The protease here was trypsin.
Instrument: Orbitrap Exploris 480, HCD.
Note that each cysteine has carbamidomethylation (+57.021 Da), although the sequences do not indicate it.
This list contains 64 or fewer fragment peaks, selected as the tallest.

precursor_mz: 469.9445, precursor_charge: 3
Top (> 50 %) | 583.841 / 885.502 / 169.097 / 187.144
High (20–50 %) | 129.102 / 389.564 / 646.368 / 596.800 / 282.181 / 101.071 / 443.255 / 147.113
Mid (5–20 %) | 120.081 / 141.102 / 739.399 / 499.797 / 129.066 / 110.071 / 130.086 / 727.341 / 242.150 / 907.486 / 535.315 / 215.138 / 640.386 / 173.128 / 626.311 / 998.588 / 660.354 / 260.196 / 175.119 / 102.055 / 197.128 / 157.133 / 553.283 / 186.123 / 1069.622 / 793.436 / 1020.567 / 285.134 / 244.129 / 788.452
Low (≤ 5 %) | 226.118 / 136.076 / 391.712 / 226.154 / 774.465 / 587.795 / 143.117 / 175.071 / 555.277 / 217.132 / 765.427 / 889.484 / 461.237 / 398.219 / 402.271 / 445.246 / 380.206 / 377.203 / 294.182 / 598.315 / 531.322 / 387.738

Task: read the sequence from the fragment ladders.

The precursor at m/z 469.9445 with charge 3+ has a neutral mass of 1406.812 Da.

y ions, from the C-terminus, starting at water plus a proton (19.018):
y1 147.113: +128.095 = K
y2 260.196: +113.083 = L/I
y4 402.271: +142.075 = maybe A + A
y6 660.354: +258.083 = maybe E + E
y7 788.452: +128.098 = K
y8 885.502: +97.050 = P
y9 998.588: +113.086 = L/I
y10 1069.622: +71.034 = A
Delta mass, final y ion to intact peptide (MH+): 338.20 = a stretch that the mass alone does not identify

b ions read from the N-terminal end; the starting point is a proton (1.007):
b? 129.066: +128.059 = a gap (could be Q, or A + G, in either order)
b? 242.150: +113.084 = L/I

Across the two ladders, b 242.150 to the complement of y 1069.622: 97.05 = P

Partial sequence: <gap 128.059>LPALPK<gap 258.083><gap 142.075>LK. Mass does not tell L from I, so L stands for either.

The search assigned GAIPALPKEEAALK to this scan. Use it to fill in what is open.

128.059 = GA (calculated 128.059)
258.083 = EE (calculated 258.085)
142.075 = AA (calculated 142.074)
The whole peptide comes to 1406.813 Da, against 1406.812 measured.

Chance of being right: 0.99
Peaks accounted for: y1+ at 147.113, y2+ at 260.196, y4+ at 402.271, y6+ at 660.354, y7+ at 788.452, y8+ at 885.502, y8++ at 443.255, y9+ at 998.588, y9++ at 499.797, y10+ at 1069.622, y10++ at 535.315, y11++ at 583.841, y11+++ at 389.564, y12++ at 640.386, b2+ at 129.066, b3+ at 242.150, y1-H2O+ at 129.102, y1-NH3+ at 130.086, a2+ at 101.071, int(AIP) at 282.181, int(PKEEA) at 555.277, int(PKEEAA) at 626.311, immonium E at 102.055